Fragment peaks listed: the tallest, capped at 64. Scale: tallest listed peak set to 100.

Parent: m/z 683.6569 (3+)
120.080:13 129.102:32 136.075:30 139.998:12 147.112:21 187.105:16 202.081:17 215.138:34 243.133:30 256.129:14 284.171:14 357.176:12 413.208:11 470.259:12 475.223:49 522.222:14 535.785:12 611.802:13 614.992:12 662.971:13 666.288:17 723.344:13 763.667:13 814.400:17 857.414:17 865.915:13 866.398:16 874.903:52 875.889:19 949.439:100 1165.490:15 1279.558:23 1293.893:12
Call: VSNPGTTLNSEPEYFEHK
Estimated probability: 90%
Elemental formula: C90H133N23O32 | Precursor mass error: +0.1 ppm | Share of listed intensity explained: 69% | Bonds covered: 8 of 17 | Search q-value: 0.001 | Source protein: DH domain-containing protein (cgef-1, H2KYI7) | Position in protein: 895-912 | Neutral mass: 2047.949 Da | Order not shown by the fragments: V1-S2, P4-L8, N9-E11, P12-E13, Y14-F15
Ion assignments:
- 120.080: immonium F
- 129.102: y1-H2O
- 136.075: immonium Y
- 147.112: y1
- 187.105: b2
- 202.081: internal SN
- 215.138: internal TL
- 256.129: internal PGT
- 284.171: y2
- 357.176: internal PGTT
- 413.208: y3
- 470.259: internal PGTTL
- 475.223: y7 2+
- 723.344: y5
- 865.915: y15-H2O 2+
- 866.398: y15-NH3 2+
- 874.903: y15 2+
- 949.439: y7
- 1279.558: y10

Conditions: In terms of species, the sample is from Caenorhabditis elegans. Recorded for this sample: material: embryos; treatment: heat stress (26 °C); extract: GFP-Trap immunoprecipitation. The protease used was trypsin. The fragmentation method was HCD, and the measurements were made on Orbitrap Exploris 480.